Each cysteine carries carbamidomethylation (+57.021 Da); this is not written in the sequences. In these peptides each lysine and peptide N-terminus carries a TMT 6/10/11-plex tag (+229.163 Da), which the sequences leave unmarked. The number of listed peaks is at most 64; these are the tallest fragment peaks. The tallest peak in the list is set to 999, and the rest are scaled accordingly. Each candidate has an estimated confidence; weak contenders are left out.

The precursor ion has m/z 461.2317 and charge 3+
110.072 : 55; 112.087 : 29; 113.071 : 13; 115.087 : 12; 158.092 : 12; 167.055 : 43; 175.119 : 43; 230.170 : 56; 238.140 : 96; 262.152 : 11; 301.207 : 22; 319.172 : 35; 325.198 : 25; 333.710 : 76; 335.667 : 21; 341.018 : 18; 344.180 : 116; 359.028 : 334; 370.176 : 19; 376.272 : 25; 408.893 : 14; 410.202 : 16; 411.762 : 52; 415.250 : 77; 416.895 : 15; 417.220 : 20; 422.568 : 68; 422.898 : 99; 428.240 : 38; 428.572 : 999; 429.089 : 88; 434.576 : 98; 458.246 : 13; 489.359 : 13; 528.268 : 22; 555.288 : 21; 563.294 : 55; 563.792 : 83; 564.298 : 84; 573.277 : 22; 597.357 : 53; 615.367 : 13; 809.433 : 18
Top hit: ANLS(ph)PDRGSR 99%
Elemental formula: C50[13C]4H94N18[15N]O21P
Matched intensity: 53%
Cleavages seen: 7 of 9
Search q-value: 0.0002
Species: Mus musculus
Identified fragments: 175.119 y1; 262.152 y2; 319.172 y3; 238.140 y4++; 344.180 y6++; 301.207 b1; 415.250 b2; 158.092 y1-NH3; 458.246 y4-NH3; 573.277 y5-NH3; 335.667 y6-NH3++; 597.357 b4-H3PO4; 809.433 b6-H3PO4; 428.572 precursor-H3PO4+++; 112.087 immonium R-NH3; 230.170 tag ion

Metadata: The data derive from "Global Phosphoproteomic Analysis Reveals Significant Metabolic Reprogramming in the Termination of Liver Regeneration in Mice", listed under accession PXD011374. The sample was prepared from Mus musculus. Proteins were digested with trypsin. Instrument: Q Exactive Plus (fragmentation by HCD).